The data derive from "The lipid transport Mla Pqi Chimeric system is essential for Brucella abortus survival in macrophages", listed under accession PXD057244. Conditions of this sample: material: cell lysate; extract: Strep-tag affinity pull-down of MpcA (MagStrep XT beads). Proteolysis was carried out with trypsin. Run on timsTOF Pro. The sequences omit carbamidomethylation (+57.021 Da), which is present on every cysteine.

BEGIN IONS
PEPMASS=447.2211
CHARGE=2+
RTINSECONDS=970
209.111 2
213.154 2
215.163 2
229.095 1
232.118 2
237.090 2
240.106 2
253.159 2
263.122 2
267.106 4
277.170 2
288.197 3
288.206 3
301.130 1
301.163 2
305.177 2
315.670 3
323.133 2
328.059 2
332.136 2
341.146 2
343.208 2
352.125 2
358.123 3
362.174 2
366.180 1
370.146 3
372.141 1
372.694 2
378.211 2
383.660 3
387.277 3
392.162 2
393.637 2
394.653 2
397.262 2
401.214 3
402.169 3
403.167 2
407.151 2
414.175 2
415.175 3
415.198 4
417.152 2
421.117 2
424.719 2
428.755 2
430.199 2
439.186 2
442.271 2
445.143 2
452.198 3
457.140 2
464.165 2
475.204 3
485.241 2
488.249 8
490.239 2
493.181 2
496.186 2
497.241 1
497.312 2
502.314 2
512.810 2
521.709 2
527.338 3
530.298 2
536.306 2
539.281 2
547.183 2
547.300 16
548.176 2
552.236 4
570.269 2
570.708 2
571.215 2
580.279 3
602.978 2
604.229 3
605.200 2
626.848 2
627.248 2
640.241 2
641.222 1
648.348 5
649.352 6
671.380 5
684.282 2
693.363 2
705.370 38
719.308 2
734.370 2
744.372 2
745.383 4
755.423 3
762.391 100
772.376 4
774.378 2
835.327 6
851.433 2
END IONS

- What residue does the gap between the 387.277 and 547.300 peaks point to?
  The match is cysteine (C) with carbamidomethylation: gap 160.023, residue mass 160.031.

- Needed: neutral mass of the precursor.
  The expression (m/z − 1.00728) × 2 evaluates to 892.428 Da.

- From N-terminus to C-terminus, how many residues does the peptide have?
  A total of 8 residues.

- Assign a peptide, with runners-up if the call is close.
  MGGTCVIR
Estimated probability: 0.99

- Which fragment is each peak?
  {"y2+": 288.21, "y5-H2O++": 315.67, "y7-H2O++": 372.69, "y3+": 387.28, "y4+": 547.30, "y5+": 648.35, "y6+": 705.37, "b7+": 719.31, "y7-H2O+": 744.37, "y7+": 762.39}

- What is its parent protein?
  Glutathione reductase (gor, Q57DB7), residues 39 to 46.

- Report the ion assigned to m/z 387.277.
  The peak at m/z 387.277 is y3+: the last 3 residues (VIR), charge 1+.